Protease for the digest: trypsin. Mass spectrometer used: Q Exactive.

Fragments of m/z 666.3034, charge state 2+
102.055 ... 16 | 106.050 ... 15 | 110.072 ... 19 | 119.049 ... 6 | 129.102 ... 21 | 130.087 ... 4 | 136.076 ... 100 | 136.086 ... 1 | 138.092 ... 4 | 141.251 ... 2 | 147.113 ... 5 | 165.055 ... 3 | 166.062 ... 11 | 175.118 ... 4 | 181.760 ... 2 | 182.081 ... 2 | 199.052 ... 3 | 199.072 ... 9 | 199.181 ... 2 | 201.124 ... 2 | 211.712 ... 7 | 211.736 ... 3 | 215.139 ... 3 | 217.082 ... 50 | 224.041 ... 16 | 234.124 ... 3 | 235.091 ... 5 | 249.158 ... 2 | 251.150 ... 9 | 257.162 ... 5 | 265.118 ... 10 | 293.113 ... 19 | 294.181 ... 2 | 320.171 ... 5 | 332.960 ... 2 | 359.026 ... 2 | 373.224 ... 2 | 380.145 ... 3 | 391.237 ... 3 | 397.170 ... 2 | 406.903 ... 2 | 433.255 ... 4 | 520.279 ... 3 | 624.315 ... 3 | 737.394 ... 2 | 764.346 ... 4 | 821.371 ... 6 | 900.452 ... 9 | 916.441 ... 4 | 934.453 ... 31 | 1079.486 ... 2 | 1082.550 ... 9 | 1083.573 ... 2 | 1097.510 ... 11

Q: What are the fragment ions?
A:
106.050	y1+
235.091	y2+
391.237	b3+
520.279	b4+
764.346	b6+
821.371	b7+
934.453	b8+
1097.510	b9+
217.082	y2-H2O+
380.145	y3-H2O+
373.224	b3-H2O+
916.441	b8-H2O+
265.118	int YE-CO
293.113	int YE
102.055	Imm-E
136.076	Imm-Y

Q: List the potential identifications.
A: KYVEEN[Deamidated]GLYES [secure, 98%]

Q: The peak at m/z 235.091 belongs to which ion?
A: The ion observed at m/z 235.091 is y2+. It represents the last 2 residues (ES), charge 1+.

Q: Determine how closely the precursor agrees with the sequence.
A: m/z calculated: 666.3037. Resulting error: -0.5 ppm.

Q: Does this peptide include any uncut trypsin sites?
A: Yes, 1: after K1.

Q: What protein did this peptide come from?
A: Nicotinate-nucleotide adenylyltransferase (nadD, P54455), residues 179 to 189.